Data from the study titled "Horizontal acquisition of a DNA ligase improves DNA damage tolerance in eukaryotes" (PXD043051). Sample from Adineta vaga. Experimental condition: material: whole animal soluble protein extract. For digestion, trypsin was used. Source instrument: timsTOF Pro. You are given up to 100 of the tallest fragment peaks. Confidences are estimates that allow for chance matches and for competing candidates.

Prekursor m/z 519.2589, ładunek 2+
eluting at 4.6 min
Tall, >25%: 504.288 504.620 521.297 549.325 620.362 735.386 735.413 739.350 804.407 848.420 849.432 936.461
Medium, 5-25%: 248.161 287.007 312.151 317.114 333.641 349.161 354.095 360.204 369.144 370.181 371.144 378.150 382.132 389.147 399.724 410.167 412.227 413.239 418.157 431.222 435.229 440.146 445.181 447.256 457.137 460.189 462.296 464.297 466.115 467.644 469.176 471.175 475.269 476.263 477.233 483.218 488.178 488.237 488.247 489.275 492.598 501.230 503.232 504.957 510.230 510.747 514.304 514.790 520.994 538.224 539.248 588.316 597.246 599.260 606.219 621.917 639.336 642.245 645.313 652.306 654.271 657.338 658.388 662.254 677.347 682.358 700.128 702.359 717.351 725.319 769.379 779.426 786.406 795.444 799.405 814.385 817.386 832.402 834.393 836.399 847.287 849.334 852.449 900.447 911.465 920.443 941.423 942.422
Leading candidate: TSNDASITTK (99%)
Elemental formula: C41H72N12O19; Intensity explained: 20%
Peak identities:
ion	m/z
y7	735.386
y8	849.432
y5	549.325
y9	936.461
y6	620.362
y4	462.296
y8-17	832.402
b4	418.157
parent-17^2+	510.747
y2	248.161